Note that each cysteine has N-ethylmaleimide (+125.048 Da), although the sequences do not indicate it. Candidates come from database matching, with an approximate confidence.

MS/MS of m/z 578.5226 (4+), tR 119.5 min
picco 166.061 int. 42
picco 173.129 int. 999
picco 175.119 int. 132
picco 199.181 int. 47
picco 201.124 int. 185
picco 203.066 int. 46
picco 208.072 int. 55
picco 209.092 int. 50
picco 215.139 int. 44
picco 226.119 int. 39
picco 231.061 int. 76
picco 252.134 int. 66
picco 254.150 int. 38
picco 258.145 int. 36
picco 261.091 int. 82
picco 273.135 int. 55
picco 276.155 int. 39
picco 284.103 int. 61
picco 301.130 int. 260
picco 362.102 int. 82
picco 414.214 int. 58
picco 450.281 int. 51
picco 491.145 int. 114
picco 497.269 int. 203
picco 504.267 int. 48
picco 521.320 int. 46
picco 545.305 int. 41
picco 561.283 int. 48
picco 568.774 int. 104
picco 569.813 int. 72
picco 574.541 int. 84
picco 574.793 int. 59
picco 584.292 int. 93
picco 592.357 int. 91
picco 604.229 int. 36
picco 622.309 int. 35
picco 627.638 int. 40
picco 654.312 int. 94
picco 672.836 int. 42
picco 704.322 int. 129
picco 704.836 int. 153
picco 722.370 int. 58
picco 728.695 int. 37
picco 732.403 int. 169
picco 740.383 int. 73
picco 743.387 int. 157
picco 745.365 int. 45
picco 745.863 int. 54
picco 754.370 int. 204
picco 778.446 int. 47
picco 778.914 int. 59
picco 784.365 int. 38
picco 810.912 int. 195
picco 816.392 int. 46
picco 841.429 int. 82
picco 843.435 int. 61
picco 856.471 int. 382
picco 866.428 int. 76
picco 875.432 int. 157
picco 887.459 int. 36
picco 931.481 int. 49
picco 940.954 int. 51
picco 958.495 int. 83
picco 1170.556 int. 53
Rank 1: SIDDMEIVTHSNETM[Oxidation]AAFKR 99%
PTMs: oxidation on M15
Elemental formula: C96H155N27O35S2
Explained intensity: 54%
Cleavages seen: 12 of 19
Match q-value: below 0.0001
Order taken from the database: S1-I2, S11-M15, F18-K19
Matched peaks: 173.129 = a2; 754.370 = y13(2+); 810.912 = y14(2+); 201.124 = b2; 875.432 = y15(2+); 704.836 = y12(2+); 175.119 = y1; 704.322 = y18(3+); 491.145 = internal-DDME; 654.312 = y11(2+); 592.357 = y5; 261.091 = internal-ME; 362.102 = internal-DDM; 866.428 = y15-H2O(2+); 231.061 = internal-DD; 843.435 = y15-CH4SO(2+); 778.914 = y14-CH4SO(2+); 722.370 = y6-NH3; 745.863 = y13-NH3(2+); 1170.556 = y10; 450.281 = y3; 940.954 = y16(2+); 521.320 = y4; 203.066 = internal-DD-CO; 745.365 = y13-H2O(2+); 672.836 = y12-CH4SO(2+); 627.638 = y16(3+); 622.309 = y11-CH4SO(2+)

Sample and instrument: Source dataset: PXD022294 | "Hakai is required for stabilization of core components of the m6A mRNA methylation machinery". The sample was obtained from Drosophila melanogaster. Experimental condition: strain: S2R+; material: cells; genotype: control knockdown (lacZ dsRNA). Protease: trypsin. Fragmentation by HCD; spectra measured on Q Exactive Plus.